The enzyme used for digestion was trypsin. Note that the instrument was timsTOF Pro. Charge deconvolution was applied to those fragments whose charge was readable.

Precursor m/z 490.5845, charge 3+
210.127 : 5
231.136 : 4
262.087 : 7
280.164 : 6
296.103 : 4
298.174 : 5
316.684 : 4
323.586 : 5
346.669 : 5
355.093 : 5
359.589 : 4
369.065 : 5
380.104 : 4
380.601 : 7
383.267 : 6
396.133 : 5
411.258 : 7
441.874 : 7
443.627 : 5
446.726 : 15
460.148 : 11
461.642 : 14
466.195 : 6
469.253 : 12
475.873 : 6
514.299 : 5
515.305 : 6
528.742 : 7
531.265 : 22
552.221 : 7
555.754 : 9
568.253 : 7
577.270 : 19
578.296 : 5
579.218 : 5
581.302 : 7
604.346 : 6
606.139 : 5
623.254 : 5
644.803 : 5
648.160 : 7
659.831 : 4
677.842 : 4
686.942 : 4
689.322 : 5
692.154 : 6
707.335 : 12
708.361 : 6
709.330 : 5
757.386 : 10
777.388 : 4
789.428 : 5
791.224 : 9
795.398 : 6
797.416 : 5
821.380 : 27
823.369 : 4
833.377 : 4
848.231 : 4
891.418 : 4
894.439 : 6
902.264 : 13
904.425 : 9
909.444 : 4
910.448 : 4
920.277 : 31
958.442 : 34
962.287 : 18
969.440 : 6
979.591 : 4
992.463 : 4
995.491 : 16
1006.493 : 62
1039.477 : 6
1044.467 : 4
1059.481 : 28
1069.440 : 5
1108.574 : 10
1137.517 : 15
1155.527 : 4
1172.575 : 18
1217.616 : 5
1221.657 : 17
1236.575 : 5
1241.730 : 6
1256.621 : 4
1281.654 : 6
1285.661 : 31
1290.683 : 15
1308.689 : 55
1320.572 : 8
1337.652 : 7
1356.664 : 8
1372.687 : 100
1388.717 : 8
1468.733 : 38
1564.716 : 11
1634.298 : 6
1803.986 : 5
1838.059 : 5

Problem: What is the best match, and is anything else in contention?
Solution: PSLLTHNENM[+15.9949]VAK
Estimated probability: 0.99

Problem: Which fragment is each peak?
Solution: 578.296: y5 | 707.335: y6 | 821.380: y7 | 958.442: y8 | 1059.481: y9 | 1172.575: y10 | 1285.661: y11 | 1372.687: y12 | 298.174: b3 | 411.258: b4 | 446.726: b8²⁺ | 1006.493: b9 | 577.270: b10²⁺ | 514.299: y5-CH4SO | 689.322: y6-H2O | 757.386: y7-CH4SO | 894.439: y8-CH4SO | 995.491: y9-CH4SO | 1108.574: y10-CH4SO | 1155.527: y10-NH3 | 1221.657: y11-CH4SO | 1308.689: y12-CH4SO | 677.842: y12-H2O²⁺ | 280.164: b3-H2O | 568.253: b10-H2O²⁺ | 383.267: a4 | 469.253: prec-CH4SO³⁺

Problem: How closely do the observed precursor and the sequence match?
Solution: m/z (calc) = 490.5854; error = -1.9 ppm.